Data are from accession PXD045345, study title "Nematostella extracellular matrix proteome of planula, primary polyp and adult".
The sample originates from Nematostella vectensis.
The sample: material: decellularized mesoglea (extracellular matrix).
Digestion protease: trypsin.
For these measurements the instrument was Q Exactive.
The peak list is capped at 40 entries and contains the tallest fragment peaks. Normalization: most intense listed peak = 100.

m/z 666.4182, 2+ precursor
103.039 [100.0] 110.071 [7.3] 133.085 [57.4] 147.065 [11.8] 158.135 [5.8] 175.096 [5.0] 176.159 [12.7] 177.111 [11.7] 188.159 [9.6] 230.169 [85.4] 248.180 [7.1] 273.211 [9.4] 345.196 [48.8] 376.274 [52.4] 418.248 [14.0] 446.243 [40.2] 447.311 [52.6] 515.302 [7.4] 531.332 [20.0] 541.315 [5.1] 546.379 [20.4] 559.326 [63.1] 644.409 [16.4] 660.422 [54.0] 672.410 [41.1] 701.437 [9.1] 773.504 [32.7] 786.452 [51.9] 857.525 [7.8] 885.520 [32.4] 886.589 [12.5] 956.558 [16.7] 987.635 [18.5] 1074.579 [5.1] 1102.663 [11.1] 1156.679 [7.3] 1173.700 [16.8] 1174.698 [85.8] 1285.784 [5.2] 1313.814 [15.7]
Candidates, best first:
- (+229.16)-DTLINVAK(+229.16)	0.99
Modified residues: a TMT 6/10/11-plex tag on the N-terminus and a TMT 6/10/11-plex tag on K8
Elemental formula: C54[13C]8H108N12[15N]2O17
Theoretical neutral mass: 1330.8226 Da
Share of listed intensity explained: 62%
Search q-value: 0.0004
Protein match: Uncharacterized protein (NEMVEDRAFT_v1g160314, A7RLY5)
Protein positions: 146-153
Taxon: Nematostella vectensis
Precursor neutral mass: 1330.822 Da
Fragment assignments: 376.274 y(1)+; 447.311 y(2)+; 546.379 y(3)+; 660.422 y(4)+; 773.504 y(5)+; 886.589 y(6)+; 987.635 y(7)+; 345.196 b(1)+; 446.243 b(2)+; 559.326 b(3)+; 672.410 b(4)+; 786.452 b(5)+; 885.520 b(6)+; 956.558 b(7)+; 541.315 b(3)-H2O+; 418.248 a(2)+; 531.332 a(3)+; 857.525 a(6)+; 230.169 whole tag